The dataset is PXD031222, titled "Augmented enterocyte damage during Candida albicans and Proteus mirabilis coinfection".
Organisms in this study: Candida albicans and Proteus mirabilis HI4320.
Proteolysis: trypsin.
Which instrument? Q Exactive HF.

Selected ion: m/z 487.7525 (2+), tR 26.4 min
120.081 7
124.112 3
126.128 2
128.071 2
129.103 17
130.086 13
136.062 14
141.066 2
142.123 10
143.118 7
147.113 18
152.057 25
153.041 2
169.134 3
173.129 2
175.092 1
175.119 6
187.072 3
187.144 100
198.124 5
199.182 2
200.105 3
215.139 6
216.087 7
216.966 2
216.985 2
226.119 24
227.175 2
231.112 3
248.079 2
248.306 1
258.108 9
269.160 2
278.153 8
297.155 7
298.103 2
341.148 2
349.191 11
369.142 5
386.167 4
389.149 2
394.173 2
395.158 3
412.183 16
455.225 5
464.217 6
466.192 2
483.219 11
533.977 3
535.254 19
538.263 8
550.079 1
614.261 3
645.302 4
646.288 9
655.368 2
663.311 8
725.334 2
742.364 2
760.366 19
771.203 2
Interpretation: TIPQADAMK
Probability: 99%
Modified residues: none | Calculated mass: 973.4903 Da | Intensity explained: 68% | Bond coverage: 7 of 8 | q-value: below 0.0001 | Taxon: Proteus mirabilis | Measured neutral mass: 973.490 Da | Order taken from the database: T1-I2
Labelled peaks:
mz,ion
129.103,y1-18
130.086,y1-17
147.113,y1
187.072,internal AD
187.144,a2
198.124,internal PQ-28
215.139,b2
226.119,internal PQ
258.108,internal ADA
278.153,y2
297.155,internal PQA
349.191,y3
386.167,internal QADA
389.149,internal ADAM
412.183,internal PQAD
464.217,y4
483.219,internal PQADA
535.254,y5
614.261,internal PQADAM
645.302,y6-18
646.288,y6-17
663.311,y6
760.366,y7